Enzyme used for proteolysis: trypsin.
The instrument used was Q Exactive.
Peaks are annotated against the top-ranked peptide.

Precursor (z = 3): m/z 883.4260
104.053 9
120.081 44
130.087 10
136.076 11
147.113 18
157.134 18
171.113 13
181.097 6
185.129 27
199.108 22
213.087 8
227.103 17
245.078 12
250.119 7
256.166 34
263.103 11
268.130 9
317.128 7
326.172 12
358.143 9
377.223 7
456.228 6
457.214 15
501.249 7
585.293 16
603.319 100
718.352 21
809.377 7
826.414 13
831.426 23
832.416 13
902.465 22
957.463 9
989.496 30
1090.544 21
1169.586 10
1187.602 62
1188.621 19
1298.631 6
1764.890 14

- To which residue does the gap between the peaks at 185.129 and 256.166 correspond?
  The spacing comes out at 71.037. That corresponds to alanine (A), residue mass 71.037.

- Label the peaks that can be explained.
  m/z 147.113: y1
m/z 377.223: y3
m/z 603.319: y5
m/z 718.352: y6
m/z 831.426: y7
m/z 902.465: y8
m/z 989.496: y9
m/z 1090.544: y10
m/z 1187.602: y11
m/z 185.129: b2
m/z 256.166: b3
m/z 501.249: b5
m/z 826.414: b8
m/z 957.463: b9
m/z 130.087: y1-NH3
m/z 1169.586: y11-H2O
m/z 585.293: y11-H2O++
m/z 1298.631: y12-H2O
m/z 809.377: b8-NH3
m/z 157.134: a2
m/z 171.113: int. PT-CO
m/z 181.097: int. PT-H2O
m/z 199.108: int. PT
m/z 213.087: int. PD
m/z 227.103: int. EP
m/z 245.078: int. DE
m/z 263.103: int. FD
m/z 317.128: int. AMN
m/z 326.172: int. PDI
m/z 358.143: int. PEM
m/z 457.214: int. PDIM
m/z 104.053: M immonium
m/z 120.081: F immonium

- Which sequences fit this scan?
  {"ALAMNPDIMLFDEPTSALDPEMVK": "99%"}

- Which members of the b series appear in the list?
  b2, b3, b5, b8 and b9.

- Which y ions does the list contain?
  y1, y3, y5, y6, y7, y8, y9, y10 and y11.

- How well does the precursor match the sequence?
  With a calculated m/z of 883.4267, the error comes to -0.8 ppm.